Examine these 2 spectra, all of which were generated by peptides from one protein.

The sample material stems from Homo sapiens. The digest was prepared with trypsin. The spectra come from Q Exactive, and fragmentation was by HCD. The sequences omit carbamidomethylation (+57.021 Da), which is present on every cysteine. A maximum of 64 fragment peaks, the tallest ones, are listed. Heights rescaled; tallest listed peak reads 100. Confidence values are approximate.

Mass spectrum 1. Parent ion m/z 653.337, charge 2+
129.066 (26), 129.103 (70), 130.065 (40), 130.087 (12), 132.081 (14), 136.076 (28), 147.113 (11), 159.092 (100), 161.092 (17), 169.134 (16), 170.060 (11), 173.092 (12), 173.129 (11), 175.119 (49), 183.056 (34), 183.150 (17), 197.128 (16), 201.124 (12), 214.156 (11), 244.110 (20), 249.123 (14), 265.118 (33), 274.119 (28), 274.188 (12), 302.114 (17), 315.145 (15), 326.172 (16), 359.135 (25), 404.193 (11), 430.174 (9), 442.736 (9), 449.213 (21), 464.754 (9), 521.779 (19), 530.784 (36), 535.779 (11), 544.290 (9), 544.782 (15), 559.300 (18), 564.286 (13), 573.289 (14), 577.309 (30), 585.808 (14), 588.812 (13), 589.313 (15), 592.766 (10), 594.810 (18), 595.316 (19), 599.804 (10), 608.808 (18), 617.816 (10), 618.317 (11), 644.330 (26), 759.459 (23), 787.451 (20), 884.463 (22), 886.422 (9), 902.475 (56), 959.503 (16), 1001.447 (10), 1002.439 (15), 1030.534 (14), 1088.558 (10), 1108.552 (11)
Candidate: EYRKPIDWGAA [99%]
Annotation: 161.092 y2 | 404.193 y4 | 588.812 y10 2+ | 449.213 b3 | 577.309 b4 | 787.451 b6 | 902.475 b7 | 1088.558 b8 | 544.782 b8 2+ | 573.289 b9 2+ | 608.808 b10 2+ | 559.300 b4-H2O | 884.463 b7-H2O | 442.736 b7-H2O 2+ | 535.779 b8-H2O 2+ | 564.286 b9-H2O 2+ | 599.804 b10-H2O 2+ | 265.118 a2 | 644.330 p-H2O 2+ | 315.145 internal WGA | 326.172 internal PID | 359.135 internal DWG | 430.174 internal DWGA | 136.076 Y immonium | 159.092 W immonium | 589.313 y10 2+ 13C

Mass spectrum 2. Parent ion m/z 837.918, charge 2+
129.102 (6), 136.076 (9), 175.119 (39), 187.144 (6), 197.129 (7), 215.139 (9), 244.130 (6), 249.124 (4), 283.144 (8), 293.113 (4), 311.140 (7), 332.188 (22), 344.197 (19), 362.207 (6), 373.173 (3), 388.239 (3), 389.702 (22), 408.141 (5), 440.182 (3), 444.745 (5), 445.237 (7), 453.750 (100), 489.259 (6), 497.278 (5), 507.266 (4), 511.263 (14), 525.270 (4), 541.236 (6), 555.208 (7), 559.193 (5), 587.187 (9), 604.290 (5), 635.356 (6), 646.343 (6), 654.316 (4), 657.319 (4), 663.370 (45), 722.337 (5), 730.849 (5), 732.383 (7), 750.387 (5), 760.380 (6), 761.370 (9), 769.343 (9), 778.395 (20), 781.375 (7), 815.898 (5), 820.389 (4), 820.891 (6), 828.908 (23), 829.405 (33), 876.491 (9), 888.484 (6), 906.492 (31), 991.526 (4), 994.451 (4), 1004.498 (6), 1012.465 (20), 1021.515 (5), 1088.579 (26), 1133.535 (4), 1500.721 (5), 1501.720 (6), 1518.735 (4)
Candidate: ITFYEDKN(deam)FQGRR [99%]
Annotation: 175.119 y1 | 388.239 y3 | 663.370 y5 | 778.395 y6 | 389.702 y6 2+ | 906.492 y7 | 453.750 y7 2+ | 1021.515 y8 | 511.263 y8 2+ | 657.319 y10 2+ | 730.849 y11 2+ | 781.375 y12 2+ | 215.139 b2 | 362.207 b3 | 525.270 b4 | 654.316 b5 | 769.343 b6 | 1012.465 b8 | 1500.721 b12 | 646.343 y5-NH3 | 761.370 y6-NH3 | 445.237 y7-NH3 2+ | 1004.498 y8-NH3 | 1133.535 y9-NH3 | 722.337 y11-NH3 2+ | 197.129 b2-H2O | 344.197 b3-H2O | 507.266 b4-H2O | 994.451 b8-H2O | 187.144 a2 | 497.278 a4 | 828.908 p-H2O 2+ | 829.405 p-NH3 2+ | 244.130 internal DK | 249.124 internal TF | 283.144 internal FY-CO | 293.113 internal YE | 311.140 internal FY | 373.173 internal EDK | 408.141 internal YED | 440.182 internal FYE | 489.259 internal FQGR | 555.208 internal FYED | 136.076 Y immonium | 1501.720 b12 13C

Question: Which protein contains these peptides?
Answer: Gamma-crystallin S (CRYGS, P22914).

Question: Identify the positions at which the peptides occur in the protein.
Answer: ITFYEDKNFQGRR (8-20), EYRKPIDWGAA (156-166).

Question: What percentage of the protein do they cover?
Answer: Residue count: 24 covered of 178 total (13%).